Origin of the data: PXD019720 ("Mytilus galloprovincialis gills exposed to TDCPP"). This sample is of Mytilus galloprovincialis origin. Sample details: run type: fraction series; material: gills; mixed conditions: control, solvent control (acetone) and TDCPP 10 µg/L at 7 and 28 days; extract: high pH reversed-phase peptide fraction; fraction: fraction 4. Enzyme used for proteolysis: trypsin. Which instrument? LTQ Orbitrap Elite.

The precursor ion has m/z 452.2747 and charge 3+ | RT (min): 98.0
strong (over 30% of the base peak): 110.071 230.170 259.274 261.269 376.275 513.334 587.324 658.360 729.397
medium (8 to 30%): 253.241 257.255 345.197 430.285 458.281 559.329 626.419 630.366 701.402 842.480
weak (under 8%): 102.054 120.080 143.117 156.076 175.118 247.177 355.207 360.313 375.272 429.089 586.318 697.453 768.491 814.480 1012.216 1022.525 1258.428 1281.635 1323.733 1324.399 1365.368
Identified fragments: {"y(1) +K[TMT6plex]": 376.275, "y(2) +H": 513.334, "y(3) +L": 626.419, "y(4) +A": 697.453, "y(5) +A": 768.491, "b(1) +[TMT6plex]-D": 345.197, "b(2) +L": 458.281, "b(3) +E": 587.324, "b(4) +A": 658.360, "b(5) +A": 729.397, "b(6) +L": 842.480, "a(2)": 430.285, "a(3)": 559.329, "a(4)": 630.366, "a(5)": 701.402, "a(6)": 814.480, "imm E": 102.054, "imm H": 110.071, "intact tag": 230.170}
Best hit: [TMT6plex]-DLEAALHK[TMT6plex]
How sure: 99%
Runners-up: nothing close
PTMs: a TMT 6/10/11-plex tag on the N-terminus and a TMT 6/10/11-plex tag on K8
Monoisotopic mass: 1353.8022 Da
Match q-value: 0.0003
From protein: Coiled-coil domain-containing protein 171 (MGAL_10B033415, A0A8B6FZ96)
Location: 284-291
Precursor neutral mass: 1353.802 Da